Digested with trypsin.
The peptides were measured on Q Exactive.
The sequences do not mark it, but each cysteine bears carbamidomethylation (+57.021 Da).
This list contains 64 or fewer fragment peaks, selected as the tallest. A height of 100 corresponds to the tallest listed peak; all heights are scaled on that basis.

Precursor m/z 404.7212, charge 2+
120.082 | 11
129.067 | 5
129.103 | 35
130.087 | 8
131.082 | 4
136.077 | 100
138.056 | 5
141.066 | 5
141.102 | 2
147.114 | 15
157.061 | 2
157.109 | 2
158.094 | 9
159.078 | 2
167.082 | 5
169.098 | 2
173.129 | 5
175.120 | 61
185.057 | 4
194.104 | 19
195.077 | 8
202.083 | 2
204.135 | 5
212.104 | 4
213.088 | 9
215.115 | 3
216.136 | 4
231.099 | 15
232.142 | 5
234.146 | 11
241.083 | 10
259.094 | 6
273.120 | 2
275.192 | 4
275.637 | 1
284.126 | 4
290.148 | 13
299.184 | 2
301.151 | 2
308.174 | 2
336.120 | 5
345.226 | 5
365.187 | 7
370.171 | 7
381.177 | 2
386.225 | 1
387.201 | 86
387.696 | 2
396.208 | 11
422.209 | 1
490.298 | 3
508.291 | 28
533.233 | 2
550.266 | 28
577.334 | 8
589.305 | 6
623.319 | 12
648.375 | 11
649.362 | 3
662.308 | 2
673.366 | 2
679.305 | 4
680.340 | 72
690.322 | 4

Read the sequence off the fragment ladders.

Since the precursor at m/z 404.7212 has charge 2+, its neutral mass is 807.428 Da.

Beginning at water plus a proton (19.018), read the y ions from the C-terminus:
y1 175.120: +156.102 = R
y2 232.142: +57.022 = G
y3 345.226: +113.084 = L/I
y4 508.291: +163.065 = Y
y5 623.319: +115.028 = D
y6 680.340: +57.021 = G
Last y ion to MH+: 128.10 = K

The matching peptide is KGDYLGR; 807.424 Da is its calculated mass. Caveat: nothing in these steps tells L from I.

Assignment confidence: very high, 99%
Fragment annotation: 136.08 (imm Y), 157.11 (y(1)-H2O), 158.09 (y(1)-NH3), 169.10 (b(2)-NH3), 175.12 (y(1)), 215.12 (y(2)-NH3), 232.14 (y(2)), 284.13 (b(3)-NH3), 301.15 (b(3)), 336.12 (internal GDY), 345.23 (y(3)), 396.21 (parent-NH3²⁺), 508.29 (y(4)), 623.32 (y(5)), 680.34 (y(6))